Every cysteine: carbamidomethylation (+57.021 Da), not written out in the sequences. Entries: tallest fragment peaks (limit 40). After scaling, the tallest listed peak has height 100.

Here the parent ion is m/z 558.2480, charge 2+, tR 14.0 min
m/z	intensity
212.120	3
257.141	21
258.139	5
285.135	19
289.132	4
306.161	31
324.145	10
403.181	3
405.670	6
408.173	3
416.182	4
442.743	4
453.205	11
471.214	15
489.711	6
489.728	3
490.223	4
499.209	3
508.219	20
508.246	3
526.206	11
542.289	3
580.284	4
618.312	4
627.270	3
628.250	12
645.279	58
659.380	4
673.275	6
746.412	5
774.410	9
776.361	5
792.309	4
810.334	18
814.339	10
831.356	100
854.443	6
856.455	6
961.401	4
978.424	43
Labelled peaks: {"306.161": "y2 +MR", "508.219": "y4 +SD", "645.279": "y5 +H", "831.356": "y6 +W", "416.182": "y6^2", "978.424": "y7 +F", "489.711": "y7^2", "285.135": "b2 +HF", "471.214": "b3 +W", "810.334": "b6 +HSD", "405.670": "b6^2", "289.132": "y2-NH3", "403.181": "y3-H2O", "627.270": "y5-H2O", "628.250": "y5-NH3", "814.339": "y6-NH3", "961.401": "y7-NH3", "453.205": "b3-H2O", "257.141": "a2", "324.145": "int. WH", "526.206": "int. WHSD"}
Possible sequences:
* HFWHSDMR: 0.99
Order not shown by the fragments: S5-D6, M7-R8

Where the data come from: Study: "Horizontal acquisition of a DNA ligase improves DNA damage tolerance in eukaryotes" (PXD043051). Biological source: Adineta vaga. Sample details: material: whole animal soluble protein extract. For digestion, trypsin was used. Which instrument? timsTOF Pro.